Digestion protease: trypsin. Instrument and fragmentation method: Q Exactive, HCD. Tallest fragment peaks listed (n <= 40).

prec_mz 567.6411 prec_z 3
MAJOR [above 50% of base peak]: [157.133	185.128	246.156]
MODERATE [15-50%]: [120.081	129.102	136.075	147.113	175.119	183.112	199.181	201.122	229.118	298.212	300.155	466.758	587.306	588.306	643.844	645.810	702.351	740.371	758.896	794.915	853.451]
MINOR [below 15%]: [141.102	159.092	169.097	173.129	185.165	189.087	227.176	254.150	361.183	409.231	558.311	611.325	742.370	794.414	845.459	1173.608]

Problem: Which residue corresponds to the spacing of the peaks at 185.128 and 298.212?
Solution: Measured gap 113.084 versus residue mass 113.084: a match to leucine or isoleucine (L/I).

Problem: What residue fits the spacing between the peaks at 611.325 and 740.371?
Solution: It works out to 129.046, which fits glutamate (E) (residue mass 129.043).

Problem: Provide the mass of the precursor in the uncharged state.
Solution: 1699.901 Da, obtained as 3 × (m/z − 1.00728).

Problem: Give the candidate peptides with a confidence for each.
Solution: IALLDANHIEHIDAR (confident, 99%)

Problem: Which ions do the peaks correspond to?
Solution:
y2 246.156
b2 185.128
a2 157.133
int(LD) 229.118
y11²⁺ 645.810
y12²⁺ 702.351
int(LDA) 300.155
int(LL-CO) 199.181
y6 740.371
y14²⁺ M+1 794.915
int(LD-CO) 201.122
y13²⁺ 758.896
y7 853.451
y1 175.119
b3 298.212
y14²⁺ 794.414
y3 361.183
int(LL) 227.176
y5 611.325